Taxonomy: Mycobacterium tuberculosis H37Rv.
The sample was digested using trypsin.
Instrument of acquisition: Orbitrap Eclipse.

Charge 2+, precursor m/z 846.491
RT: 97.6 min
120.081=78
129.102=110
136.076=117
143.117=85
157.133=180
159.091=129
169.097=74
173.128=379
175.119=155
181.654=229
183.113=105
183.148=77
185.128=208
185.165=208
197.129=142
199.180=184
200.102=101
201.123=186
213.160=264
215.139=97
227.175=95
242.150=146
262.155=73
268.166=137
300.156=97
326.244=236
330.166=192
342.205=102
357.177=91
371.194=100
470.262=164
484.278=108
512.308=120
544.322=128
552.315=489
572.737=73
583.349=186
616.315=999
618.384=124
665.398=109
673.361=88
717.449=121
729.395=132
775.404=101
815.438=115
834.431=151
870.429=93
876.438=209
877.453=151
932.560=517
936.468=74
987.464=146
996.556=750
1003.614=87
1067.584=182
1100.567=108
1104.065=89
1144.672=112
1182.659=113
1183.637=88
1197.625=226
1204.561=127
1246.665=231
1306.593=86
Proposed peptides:
1. VILLDAAPAVLPPM[Oxidation]GAK: 90%
Modified residues: oxidation on M14
Intensity explained: 42%
Bonds covered: 6 of 16
Protein: Type II NADH:quinone oxidoreductase Ndh (ndh, P95160)
Residues: 211-227
Protein's organism: Mycobacterium tuberculosis
Fragment ions: y(1)-H2O = 129.102; a(2) = 185.165; y(2)-NH3 = 201.123; b(2) = 213.160; int(PAV) = 268.166; int(LDA) = 300.156; b(3) = 326.244; int(LLD) = 342.205; int(LDAA) = 371.194; y(6)-CH4SO = 552.315; y(6) = 616.315; y(7)-CH4SO = 665.398; y(7) = 729.395; y(10)-CH4SO = 932.560; y(10) = 996.556; y(11) = 1067.584